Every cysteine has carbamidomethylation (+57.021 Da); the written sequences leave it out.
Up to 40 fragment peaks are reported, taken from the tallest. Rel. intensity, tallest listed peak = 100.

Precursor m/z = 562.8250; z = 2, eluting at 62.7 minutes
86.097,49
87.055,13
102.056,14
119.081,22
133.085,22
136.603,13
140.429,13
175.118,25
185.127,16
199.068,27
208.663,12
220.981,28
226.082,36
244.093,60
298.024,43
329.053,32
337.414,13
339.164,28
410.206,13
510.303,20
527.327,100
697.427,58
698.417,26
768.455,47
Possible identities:
- ENLAGLPAAIR (good, 90%)
Molecular formula: C49H85N15O15
Monoisotopic mass: 1123.6350 Da
Precursor error: +0.4 ppm
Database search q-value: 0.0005
Order taken from the database: E1-N2, L3-A4, G5-L6, P7-I10
What each peak is:
175.118  y1
527.327  y5
697.427  y7
244.093  b2
510.303  y5-NH3
226.082  b2-H2O
339.164  b3-H2O
410.206  b4-H2O
102.056  a1
185.127  internal LA
86.097  immonium L/I
87.055  immonium N

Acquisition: The study covers Streptococcus pneumoniae TIGR4 and Streptococcus pneumoniae D39. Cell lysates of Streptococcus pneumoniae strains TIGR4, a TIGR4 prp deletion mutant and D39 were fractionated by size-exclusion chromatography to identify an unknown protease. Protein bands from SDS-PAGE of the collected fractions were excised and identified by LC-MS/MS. The digesting enzyme was trypsin. Acquisition was done on Q Exactive HF.